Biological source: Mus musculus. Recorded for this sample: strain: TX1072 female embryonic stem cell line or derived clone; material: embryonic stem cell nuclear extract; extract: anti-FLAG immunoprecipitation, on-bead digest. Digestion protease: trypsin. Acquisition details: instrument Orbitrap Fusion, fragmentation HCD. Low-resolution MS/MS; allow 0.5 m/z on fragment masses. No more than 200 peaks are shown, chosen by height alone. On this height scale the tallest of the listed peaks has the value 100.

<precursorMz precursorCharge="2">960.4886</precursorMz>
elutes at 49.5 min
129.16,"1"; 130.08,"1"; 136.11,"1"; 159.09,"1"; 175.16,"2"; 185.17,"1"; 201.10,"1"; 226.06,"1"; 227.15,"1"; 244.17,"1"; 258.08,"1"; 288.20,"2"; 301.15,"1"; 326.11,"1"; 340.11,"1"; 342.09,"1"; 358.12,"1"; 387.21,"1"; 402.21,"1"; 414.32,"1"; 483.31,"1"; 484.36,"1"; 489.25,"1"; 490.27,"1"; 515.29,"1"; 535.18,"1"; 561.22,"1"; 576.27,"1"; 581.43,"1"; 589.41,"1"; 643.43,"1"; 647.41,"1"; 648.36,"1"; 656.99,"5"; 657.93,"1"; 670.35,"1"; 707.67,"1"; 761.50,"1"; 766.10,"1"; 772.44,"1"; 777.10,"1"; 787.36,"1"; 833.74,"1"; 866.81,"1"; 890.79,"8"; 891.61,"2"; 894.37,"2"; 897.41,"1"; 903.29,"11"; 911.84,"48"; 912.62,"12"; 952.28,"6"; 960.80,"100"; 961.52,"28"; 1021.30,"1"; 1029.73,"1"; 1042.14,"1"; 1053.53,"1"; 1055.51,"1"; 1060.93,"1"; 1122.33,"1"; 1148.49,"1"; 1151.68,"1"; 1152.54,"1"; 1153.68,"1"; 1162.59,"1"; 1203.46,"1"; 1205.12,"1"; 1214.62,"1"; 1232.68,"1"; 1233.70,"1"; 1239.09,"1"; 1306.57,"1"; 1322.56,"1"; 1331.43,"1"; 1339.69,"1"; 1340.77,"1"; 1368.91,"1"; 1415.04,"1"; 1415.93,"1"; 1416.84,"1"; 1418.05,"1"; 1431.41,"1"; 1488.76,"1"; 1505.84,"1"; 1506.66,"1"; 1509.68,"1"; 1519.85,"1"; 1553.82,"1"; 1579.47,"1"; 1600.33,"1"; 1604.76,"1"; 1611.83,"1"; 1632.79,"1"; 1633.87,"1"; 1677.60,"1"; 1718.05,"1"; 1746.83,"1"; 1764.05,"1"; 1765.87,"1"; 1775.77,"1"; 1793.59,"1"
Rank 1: SRGLS[+79.9663]PGRAGEELIELR
Confidence in the match: 90%
Mods: phosphorylation on S5
Chemical formula: C77H135N26O29P
Precursor mass error: +0.0 ppm
Intensity explained: 20%
Backbone bonds with an ion: 2 of 16
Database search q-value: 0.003
Protein: MISP family member 3 (Misp3, A0A087WQ89)
Residues: 22-38
Neutral mass: 1918.963 Da
Order not shown by the fragments: S1-E15
Matched peaks:
y1 175.16
y2 288.20
b5-H3PO4 483.31
b5-H3PO4 isotope 484.36
precursor-H3PO4^2+ 911.84